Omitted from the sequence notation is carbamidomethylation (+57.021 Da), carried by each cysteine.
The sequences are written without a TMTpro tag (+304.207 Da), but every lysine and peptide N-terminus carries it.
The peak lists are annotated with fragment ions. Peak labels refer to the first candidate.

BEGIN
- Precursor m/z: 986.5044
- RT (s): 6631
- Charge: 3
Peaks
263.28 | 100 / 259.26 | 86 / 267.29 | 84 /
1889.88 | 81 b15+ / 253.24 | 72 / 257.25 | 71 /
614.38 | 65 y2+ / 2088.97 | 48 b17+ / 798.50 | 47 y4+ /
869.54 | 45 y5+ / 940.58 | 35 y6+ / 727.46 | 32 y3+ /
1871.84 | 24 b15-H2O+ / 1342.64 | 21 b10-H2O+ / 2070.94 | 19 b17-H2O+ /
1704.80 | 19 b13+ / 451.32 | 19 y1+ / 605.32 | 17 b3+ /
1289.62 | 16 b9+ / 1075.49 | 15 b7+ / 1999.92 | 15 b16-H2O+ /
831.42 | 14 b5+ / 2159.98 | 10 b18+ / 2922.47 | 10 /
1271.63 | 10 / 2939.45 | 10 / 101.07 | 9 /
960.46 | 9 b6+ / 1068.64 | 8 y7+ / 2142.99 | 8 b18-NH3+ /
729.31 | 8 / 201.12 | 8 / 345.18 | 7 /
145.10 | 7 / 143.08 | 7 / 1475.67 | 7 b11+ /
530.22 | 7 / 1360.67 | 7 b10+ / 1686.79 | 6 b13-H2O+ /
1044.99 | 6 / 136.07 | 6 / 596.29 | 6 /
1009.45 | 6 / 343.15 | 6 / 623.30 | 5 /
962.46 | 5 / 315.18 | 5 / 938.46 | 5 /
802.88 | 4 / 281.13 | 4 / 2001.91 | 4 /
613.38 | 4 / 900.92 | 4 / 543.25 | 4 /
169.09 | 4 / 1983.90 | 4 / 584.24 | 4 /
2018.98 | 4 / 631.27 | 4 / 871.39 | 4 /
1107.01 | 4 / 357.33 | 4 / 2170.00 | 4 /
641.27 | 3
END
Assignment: EGNPEEDLTADQTNAQAAALYK (prob. 0.99)
Mods: only the fixed ones; Formula: C114[13C]14H203N29[15N]4O46; Monoisotopic mass: 2956.4911 Da; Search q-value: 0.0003

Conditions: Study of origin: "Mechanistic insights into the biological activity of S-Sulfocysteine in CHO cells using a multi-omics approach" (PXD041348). The analysed material came from Cricetulus griseus. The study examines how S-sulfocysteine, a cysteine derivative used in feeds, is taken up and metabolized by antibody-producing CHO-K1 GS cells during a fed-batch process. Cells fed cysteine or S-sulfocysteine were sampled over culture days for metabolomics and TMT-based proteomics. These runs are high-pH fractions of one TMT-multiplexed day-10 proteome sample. Proteins were cut into peptides with trypsin. Instrument for these spectra: timsTOF Pro.